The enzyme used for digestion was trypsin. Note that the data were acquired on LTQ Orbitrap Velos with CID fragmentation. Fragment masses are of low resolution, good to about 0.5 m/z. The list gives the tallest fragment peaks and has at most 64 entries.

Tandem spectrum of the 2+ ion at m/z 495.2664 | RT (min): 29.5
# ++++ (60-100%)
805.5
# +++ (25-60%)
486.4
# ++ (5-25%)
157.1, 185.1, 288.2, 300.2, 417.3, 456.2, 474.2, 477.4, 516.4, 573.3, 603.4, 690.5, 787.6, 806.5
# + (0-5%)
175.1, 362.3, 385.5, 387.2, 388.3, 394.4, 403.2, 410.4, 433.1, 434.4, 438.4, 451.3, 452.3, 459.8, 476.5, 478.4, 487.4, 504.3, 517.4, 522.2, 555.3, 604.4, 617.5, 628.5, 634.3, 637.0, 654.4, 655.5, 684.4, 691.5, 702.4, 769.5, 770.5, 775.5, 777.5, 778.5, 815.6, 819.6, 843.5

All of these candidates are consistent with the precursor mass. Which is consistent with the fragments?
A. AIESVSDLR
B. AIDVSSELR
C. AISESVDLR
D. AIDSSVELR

Answer: D (AIDSSVELR). How many b and y ions does each candidate match? 8 for A, 14 for B, 8 for C and 16 for D.

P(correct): 99%
What each peak is: 157.1 [a2 or y1-H2O], 185.1 [b2], 288.2 [y2], 300.2 [b3], 387.2 [b4], 403.2 [y7++], 417.3 [y3], 456.2 [b5-H2O], 459.8 [y8++], 474.2 [b5], 486.4 [p-H2O++], 516.4 [y4], 517.4 [y4 iso1], 555.3 [b6-H2O], 573.3 [b6], 603.4 [y5], 604.4 [y5 iso1], 690.5 [y6], 691.5 [y6 iso1], 702.4 [b7], 805.5 [y7], 806.5 [y7 iso1], 815.6 [b8]